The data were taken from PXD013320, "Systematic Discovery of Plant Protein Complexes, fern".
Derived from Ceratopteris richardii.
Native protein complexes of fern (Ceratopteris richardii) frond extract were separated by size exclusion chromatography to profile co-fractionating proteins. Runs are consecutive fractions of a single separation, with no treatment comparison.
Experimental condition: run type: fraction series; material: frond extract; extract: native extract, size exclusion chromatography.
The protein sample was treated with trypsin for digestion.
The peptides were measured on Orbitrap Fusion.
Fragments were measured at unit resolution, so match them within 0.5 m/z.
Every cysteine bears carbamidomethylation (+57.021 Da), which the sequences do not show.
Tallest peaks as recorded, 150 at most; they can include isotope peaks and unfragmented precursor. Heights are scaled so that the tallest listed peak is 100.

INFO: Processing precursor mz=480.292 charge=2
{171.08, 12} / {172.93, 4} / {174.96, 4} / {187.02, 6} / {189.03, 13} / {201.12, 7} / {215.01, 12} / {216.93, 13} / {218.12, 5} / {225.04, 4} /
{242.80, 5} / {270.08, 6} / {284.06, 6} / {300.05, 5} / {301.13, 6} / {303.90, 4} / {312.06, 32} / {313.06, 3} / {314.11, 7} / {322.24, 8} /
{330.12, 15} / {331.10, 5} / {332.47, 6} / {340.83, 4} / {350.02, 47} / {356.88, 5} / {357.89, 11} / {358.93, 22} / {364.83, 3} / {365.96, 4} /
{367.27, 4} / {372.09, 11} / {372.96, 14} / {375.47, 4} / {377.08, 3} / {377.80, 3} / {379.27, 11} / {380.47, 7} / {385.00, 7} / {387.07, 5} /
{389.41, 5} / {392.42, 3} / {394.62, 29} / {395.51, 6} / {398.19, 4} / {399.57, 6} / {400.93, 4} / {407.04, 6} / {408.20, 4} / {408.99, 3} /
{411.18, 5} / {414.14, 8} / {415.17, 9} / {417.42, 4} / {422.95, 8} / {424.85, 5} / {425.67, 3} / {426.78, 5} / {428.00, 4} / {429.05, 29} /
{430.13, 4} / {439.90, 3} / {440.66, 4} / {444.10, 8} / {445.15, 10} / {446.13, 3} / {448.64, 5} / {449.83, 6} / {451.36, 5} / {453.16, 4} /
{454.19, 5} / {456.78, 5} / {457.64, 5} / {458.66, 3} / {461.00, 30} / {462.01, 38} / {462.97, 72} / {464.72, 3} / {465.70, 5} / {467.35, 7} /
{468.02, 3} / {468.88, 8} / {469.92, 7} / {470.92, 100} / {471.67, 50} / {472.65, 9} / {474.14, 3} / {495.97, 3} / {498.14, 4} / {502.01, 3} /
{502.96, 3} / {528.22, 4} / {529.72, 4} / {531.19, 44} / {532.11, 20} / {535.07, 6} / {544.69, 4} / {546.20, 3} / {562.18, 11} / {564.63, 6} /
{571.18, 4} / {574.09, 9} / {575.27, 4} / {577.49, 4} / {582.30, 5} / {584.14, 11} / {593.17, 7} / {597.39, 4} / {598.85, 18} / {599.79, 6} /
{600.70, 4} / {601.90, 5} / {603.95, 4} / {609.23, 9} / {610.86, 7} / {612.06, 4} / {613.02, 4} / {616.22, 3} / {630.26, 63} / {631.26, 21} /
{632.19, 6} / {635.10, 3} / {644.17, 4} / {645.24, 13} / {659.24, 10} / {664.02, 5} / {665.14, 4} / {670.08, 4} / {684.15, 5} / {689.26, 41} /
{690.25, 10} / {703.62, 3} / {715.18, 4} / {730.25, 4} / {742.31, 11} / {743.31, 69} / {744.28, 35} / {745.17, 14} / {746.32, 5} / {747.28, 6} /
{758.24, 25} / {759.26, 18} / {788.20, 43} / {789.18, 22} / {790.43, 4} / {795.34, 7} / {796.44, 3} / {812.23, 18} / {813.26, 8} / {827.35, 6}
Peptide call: DTLVSLLAK (prob. 0.99)
Elemental formula: C43H78N10O14 | Monoisotopic mass: 958.5699 Da | Matched intensity: 31% | Cleavages seen: 5 of 8 | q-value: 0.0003 | Source protein: ATP-dependent Clp protease proteolytic subunit (KP509_23G012800, A0A8T2RZP4) | Protein's organism: Ceratopteris richardii | Observed mass: 958.569 Da | Residues the ladder does not order: D1-T2, A8-K9
Peak assignments:
| m/z | ion |
|---|---|
| 444.10 | y4 |
| 531.19 | y5 |
| 630.26 | y6 |
| 743.31 | y7 |
| 372.09 | y7^2 |
| 216.93 | b2 |
| 330.12 | b3 |
| 429.05 | b4 |
| 742.31 | b7 |
| 312.06 | b3-H2O |
| 498.14 | b5-H2O |
| 795.34 | b8-H2O |
| 189.03 | a2 |
| 470.92 | precursor-H2O^2 |
| 430.13 | b4 13C |
| 532.11 | y5 13C |
| 631.26 | y6 13C |
| 744.28 | y7 13C |
| 796.44 | b8-H2O 13C |